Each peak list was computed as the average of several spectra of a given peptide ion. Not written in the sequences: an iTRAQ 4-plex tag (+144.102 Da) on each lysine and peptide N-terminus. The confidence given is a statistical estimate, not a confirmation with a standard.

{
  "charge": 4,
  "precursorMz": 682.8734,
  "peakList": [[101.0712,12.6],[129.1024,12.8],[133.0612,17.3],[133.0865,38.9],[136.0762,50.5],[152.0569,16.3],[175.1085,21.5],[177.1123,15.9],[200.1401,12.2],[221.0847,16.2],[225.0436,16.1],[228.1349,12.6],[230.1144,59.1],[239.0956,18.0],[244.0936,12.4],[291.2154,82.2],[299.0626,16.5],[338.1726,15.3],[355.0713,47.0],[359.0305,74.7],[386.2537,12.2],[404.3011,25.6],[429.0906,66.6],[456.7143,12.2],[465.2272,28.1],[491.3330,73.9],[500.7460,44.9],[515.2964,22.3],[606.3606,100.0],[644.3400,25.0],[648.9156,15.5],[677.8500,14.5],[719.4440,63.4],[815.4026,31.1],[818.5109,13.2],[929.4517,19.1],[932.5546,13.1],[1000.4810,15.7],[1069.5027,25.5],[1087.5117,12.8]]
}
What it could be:
- IQEEGNNASLLENLQNVINSLK 90%
Theoretical neutral mass: 2727.4647 Da; Intensity explained: 30%; Residues whose order the peaks leave open: I1-Q2, G5-N6, L10-N19
Labelled peaks:
291.2154 → y1
404.3011 → y2
491.3330 → y3
386.2537 → b2
515.2964 → b3
644.3400 → b4
815.4026 → b6
929.4517 → b7
1000.4810 → b8
1087.5117 → b9
1069.5027 → b9-18
101.0712 → imm Q

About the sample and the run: The sample was sourced from Plasmodium falciparum. Peptides were fragmented with HCD.